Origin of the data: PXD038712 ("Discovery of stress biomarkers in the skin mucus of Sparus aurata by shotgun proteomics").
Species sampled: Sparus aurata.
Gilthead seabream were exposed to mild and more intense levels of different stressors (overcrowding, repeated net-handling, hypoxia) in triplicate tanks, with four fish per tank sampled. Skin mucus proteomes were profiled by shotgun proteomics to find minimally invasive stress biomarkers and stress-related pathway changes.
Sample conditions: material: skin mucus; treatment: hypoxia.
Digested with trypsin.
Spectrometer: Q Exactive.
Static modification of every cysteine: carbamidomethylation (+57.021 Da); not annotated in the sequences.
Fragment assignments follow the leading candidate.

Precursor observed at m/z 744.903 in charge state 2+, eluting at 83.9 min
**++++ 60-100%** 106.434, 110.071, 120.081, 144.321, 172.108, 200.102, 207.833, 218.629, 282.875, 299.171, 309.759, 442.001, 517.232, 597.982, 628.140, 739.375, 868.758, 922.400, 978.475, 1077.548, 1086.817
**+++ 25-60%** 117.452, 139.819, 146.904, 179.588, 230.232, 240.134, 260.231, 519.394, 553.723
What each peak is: y8 (978.48) | y9 (1077.55) | b2 (200.10) | b3 (299.17) | a2 (172.11)
Peptide: QAVIVLNCVGPYR
Estimated confidence: 90%
Elemental formula: C66H109N19O18S
Monoisotopic mass: 1487.7919 Da
Intensity explained: 21%
Bonds covered: 4 of 12
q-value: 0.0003
Stretches of unproven order: Q1-A2, L6-R13